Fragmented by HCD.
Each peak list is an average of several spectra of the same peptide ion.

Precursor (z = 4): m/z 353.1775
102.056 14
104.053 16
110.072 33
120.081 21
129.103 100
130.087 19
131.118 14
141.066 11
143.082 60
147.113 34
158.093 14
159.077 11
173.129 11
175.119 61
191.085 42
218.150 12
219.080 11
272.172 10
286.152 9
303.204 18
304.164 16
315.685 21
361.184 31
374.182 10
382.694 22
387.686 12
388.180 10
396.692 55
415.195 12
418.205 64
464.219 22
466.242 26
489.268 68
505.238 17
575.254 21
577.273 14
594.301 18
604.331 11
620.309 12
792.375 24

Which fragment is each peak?
175.119: y1; 304.164: y2; 361.184: y3; 418.205: y4; 505.238: y5; 374.182: y7 2+; 792.375: b7; 396.692: b7 2+; 286.152: y2-H2O; 387.686: b7-H2O 2+; 388.180: b7-NH3 2+; 158.093: a2; 102.056: imm E; 110.072: imm H

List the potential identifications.
ANHRPSELSGGER
Assignment confidence: 0.99
Runners-up: nothing close

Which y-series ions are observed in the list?
y1, y2, y3, y4, y5 and y7.